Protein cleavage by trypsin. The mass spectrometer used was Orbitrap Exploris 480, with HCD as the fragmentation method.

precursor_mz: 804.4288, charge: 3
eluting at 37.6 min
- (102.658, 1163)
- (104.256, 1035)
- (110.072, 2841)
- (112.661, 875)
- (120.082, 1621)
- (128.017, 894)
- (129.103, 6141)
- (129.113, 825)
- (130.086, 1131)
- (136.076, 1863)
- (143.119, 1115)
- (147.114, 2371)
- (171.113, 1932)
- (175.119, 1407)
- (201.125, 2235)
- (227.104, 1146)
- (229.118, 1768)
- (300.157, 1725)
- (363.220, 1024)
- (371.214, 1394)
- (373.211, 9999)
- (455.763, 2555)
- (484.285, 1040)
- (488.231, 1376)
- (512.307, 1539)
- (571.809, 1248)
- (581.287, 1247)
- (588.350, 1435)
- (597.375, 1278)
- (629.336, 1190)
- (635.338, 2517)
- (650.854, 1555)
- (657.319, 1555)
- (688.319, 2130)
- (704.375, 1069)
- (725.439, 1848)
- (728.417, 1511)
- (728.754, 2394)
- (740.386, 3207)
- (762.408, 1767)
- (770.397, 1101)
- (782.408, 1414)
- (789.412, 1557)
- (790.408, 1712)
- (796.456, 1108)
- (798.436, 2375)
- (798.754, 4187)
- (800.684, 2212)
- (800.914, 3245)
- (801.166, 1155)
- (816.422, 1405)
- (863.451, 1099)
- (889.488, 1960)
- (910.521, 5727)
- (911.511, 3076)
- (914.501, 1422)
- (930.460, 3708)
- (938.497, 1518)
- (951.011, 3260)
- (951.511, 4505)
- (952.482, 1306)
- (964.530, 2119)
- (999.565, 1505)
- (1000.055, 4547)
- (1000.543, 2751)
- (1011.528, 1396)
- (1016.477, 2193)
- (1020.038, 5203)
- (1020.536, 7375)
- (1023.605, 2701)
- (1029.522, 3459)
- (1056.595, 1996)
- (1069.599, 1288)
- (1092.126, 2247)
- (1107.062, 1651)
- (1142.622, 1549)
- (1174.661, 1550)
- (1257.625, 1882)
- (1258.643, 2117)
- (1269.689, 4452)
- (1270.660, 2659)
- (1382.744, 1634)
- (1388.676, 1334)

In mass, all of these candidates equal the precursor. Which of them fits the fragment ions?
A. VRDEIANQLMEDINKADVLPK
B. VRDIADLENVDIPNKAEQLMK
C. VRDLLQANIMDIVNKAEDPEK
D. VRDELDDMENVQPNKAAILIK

C fits best. Matching the b and y ions to the spectrum gives 1 for A, 2 for B, 24 for C and 1 for D.

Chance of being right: 99%
Matched peaks: {"y1": 147.114, "y3": 373.211, "y4": 488.231, "y6": 688.319, "y7": 816.422, "y8": 930.460, "y9": 1029.522, "y10": 1142.622, "y10^2": 571.809, "y11": 1257.625, "y12": 1388.676, "b4": 484.285, "b5": 597.375, "b6": 725.439, "b6^2": 363.220, "b7": 796.456, "b8": 910.521, "b8^2": 455.763, "b9": 1023.605, "b9^2": 512.307, "b11": 1269.689, "b11^2": 635.338, "b12": 1382.744, "b14^2": 798.436, "b18^2": 1020.038, "y1-18": 129.103, "y1-17": 130.086, "y9-18": 1011.528, "b14-18^2": 789.412, "b16-17^2": 889.488, "precursor-17^3": 798.754, "imm(R)": 129.113, "b18^2 isotope": 1020.536}